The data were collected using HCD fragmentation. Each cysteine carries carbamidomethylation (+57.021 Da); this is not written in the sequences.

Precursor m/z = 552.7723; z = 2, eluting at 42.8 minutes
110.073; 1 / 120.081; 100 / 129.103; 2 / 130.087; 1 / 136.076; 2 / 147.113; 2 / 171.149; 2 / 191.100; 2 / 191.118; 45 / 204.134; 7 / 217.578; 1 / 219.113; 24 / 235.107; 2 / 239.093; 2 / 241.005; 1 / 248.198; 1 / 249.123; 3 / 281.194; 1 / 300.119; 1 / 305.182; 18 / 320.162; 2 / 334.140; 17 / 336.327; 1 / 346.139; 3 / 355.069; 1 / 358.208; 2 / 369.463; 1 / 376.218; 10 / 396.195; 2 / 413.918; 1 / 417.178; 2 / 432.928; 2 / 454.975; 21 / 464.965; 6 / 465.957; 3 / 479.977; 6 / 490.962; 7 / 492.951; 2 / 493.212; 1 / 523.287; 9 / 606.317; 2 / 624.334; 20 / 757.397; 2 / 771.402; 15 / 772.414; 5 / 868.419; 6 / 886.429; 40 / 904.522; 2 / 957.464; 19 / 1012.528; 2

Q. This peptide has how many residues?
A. 10 residues.

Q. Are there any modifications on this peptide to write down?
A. No modification to report.

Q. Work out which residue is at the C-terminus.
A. K (lysine).

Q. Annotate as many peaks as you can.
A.
- 147.113: y1
- 204.134: y2
- 305.182: y3
- 376.218: y4
- 523.287: y5
- 624.334: y6
- 771.402: y7
- 886.429: y8
- 957.464: y9
- 219.113: b2
- 334.140: b3
- 129.103: y1-H2O
- 130.087: y1-NH3
- 358.208: y4-H2O
- 868.419: y8-H2O
- 191.118: a2
- 249.123: int(FT)
- 320.162: int(TFA)
- 120.081: F immonium

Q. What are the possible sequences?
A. FADFTFATGK
Posterior probability: 0.99
Alternative assignments: none found

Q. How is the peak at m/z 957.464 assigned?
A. The identity of the m/z 957.464 peak is y9: the last 9 residues (ADFTFATGK), charge 1+.